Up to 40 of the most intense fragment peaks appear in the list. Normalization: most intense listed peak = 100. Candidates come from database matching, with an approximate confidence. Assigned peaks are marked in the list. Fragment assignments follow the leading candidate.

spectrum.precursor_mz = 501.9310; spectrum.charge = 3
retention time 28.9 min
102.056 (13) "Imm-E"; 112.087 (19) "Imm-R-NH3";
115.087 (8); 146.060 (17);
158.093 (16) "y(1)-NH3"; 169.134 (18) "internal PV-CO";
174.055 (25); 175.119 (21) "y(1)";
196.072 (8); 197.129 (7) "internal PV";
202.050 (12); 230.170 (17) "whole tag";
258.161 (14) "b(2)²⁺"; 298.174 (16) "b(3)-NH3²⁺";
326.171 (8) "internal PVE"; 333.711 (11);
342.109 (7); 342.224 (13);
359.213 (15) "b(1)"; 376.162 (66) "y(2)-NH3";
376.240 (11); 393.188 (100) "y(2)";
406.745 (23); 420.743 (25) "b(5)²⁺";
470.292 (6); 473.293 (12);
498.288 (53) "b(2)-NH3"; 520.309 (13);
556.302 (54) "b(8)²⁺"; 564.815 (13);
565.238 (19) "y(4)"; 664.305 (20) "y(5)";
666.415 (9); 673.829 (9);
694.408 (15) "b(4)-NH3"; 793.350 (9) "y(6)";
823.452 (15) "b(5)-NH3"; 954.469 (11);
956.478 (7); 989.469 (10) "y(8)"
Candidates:
* [+229.1629]-ERPVEVGDW[+31.9898]R (prob. 0.90)
Modified residues: a TMT 6/10/11-plex tag on the N-terminus and dioxidation on W9; Chemical formula: C62[13C]4H103N18[15N]O21; Theoretical neutral mass: 1502.7680 Da; Bonds covered: 7 of 9; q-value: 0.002; Taxon: Mus musculus; Neutral mass: 1502.771 Da

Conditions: organism=Mus musculus. Recorded for this sample: strain: C57BL/6 background; material: tibialis anterior muscle; health: mixed: healthy and Duchenne muscular dystrophy models; time: 16 weeks of age; multiplexed genotypes: wild type, mdx, mdx52 (3 mice each); fraction: IEF fraction 53. Proteolysis: trypsin. The instrument in this experiment was Q Exactive; ions were fragmented by HCD.